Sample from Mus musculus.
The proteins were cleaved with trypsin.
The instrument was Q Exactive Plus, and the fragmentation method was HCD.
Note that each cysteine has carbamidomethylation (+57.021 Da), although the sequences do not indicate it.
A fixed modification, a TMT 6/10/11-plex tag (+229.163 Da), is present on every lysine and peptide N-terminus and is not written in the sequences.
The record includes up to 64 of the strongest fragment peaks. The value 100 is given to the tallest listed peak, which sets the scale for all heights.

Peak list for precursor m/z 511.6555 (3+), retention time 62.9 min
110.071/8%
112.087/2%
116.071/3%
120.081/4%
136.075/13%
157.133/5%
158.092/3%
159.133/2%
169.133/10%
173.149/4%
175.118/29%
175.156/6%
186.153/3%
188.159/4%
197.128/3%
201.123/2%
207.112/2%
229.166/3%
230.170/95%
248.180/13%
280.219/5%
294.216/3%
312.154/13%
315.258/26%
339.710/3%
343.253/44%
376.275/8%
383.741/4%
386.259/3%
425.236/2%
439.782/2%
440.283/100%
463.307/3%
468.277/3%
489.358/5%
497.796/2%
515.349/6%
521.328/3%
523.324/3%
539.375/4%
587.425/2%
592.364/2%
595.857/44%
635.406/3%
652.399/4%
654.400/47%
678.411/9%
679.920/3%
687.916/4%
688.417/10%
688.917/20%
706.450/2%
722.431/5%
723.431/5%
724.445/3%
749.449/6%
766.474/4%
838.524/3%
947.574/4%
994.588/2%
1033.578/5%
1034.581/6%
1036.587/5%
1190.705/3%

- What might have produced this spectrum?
  LPVEVAYKR (99%)

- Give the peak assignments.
  Imm-R-NH3 at 112.087, Imm-Y at 136.075, y(1)-NH3 at 158.092, y(1) at 175.118, whole tag at 230.170, a(1) at 315.258, y(3)-NH3++ at 339.710, b(1) at 343.253, y(4)++ at 383.741, internal-PVEV at 425.236, y(6)++ at 497.796, y(2)-NH3 at 515.349, b(3) at 539.375, internal-AYK at 592.364, y(8)++ at 595.857, y(3)-NH3 at 678.411, b(8)++ at 679.920, y(4)-NH3 at 749.449, y(4) at 766.474, b(6) at 838.524, y(6) at 994.588, y(8) at 1190.705